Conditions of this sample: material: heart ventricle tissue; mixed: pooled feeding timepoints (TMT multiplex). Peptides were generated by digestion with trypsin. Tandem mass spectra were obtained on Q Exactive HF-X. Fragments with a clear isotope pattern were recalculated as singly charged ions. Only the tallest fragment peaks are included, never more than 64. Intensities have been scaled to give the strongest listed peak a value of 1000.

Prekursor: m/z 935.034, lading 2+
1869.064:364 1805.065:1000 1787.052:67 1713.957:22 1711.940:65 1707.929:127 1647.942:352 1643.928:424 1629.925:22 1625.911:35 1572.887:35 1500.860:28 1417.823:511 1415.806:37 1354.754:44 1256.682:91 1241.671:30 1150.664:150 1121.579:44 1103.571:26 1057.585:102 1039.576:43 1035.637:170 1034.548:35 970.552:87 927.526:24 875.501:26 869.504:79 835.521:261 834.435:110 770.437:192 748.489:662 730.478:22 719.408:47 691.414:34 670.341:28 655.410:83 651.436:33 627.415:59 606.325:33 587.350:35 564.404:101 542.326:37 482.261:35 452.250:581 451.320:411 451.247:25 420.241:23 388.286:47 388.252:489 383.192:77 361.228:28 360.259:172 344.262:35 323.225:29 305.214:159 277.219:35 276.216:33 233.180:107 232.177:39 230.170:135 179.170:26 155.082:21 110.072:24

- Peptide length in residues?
  Length: 12 residues.

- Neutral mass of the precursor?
  Mass (neutral) 1868.053 Da, computed as (m/z − 1.00728) × 2.

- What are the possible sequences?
  (tmtpro)-M(ox)PGIDVTSPSLK(tmtpro) (high)

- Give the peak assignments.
  305.214 whole tag
383.192 internal PGID
451.320 y1
452.250 b1
482.261 internal PGIDV
542.326 b3-CH4SO
564.404 y2
606.325 b3
651.436 y3
655.410 b4-CH4SO
691.414 a4
719.408 b4
730.478 y4-H2O
748.489 y4
770.437 b5-CH4SO
834.435 b5
835.521 y5
869.504 b6-CH4SO
970.552 b7-CH4SO
1034.548 b7
1035.637 y7
1057.585 b8-CH4SO
1103.571 b8-H2O
1121.579 b8
1150.664 y8
1241.671 b10-CH4SO
1354.754 b11-CH4SO
1417.823 y11
1869.064 parent

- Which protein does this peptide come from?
  LOW QUALITY PROTEIN: neuroblast differentiation-associated protein AHNAK-like (LOC103063636, A0A9F5N5L0), residues 3393 to 3404.

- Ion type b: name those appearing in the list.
  b1, b3, b4, b5, b7 and b8.

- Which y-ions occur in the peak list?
  y1, y2, y3, y4, y5, y7, y8 and y11.

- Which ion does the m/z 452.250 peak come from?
  Identity of m/z 452.250: b1 - the first residue (M), charge 1+.